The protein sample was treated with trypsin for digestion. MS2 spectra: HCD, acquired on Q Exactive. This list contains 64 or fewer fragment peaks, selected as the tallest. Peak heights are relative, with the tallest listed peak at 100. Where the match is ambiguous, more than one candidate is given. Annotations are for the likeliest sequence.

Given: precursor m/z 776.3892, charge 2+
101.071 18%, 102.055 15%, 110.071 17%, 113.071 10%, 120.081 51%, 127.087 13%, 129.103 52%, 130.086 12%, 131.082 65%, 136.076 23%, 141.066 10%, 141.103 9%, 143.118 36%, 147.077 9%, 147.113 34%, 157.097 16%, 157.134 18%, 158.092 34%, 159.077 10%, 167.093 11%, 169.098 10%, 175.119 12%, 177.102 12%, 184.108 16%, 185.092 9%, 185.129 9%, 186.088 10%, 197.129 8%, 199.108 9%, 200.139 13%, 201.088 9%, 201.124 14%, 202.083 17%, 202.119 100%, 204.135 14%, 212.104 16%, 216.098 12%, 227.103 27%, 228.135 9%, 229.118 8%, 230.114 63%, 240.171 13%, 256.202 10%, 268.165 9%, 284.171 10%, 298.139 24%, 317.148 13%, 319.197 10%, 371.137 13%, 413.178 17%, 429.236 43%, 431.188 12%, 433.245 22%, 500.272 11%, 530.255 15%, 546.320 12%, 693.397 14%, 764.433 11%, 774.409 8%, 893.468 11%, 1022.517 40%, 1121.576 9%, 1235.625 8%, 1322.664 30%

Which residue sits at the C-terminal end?
That is lysine (K).

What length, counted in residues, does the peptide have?
Residues: 14.

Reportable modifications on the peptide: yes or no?
Yes, list carbamidomethylation on the N-terminus.

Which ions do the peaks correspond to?
202.119 -> a2; 131.082 -> a1; 230.114 -> b2; 129.103 -> y1-H2O; 120.081 -> imm(F); 1022.517 -> y9; 147.113 -> y1; 1322.664 -> y12; 433.245 -> y4; 413.178 -> b4-H2O; 202.083 -> SN internal; 212.104 -> b2-H2O; 530.255 -> b5; 102.055 -> imm(E); 201.124 -> y2-NH3; 693.397 -> y6; 200.139 -> y2-H2O; 317.148 -> b3; 546.320 -> y5; 216.098 -> NT internal; 130.086 -> y1-NH3; 431.188 -> b4; 893.468 -> y8; 764.433 -> y7; 319.197 -> y3; 159.077 -> b1; 1121.576 -> y10; 228.135 -> IN internal; 201.088 -> EA internal; 229.118 -> VE internal; 1235.625 -> y11

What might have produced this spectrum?
[+57.0215]-TASNVEEAFINTAK
Match confidence: 0.90

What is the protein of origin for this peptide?
Ras-related protein Rab-2A (RAB2A, P61019), residues 152 to 165.

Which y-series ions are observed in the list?
y1, y3, y4, y5, y6, y7, y8, y9, y10, y11 and y12.

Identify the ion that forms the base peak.
m/z 202.119 is a2: the first 2 residues (TA), charge 1+, minus CO.

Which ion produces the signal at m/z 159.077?
m/z 159.077 is assigned as b1, that is, the first residue (T), charge 1+.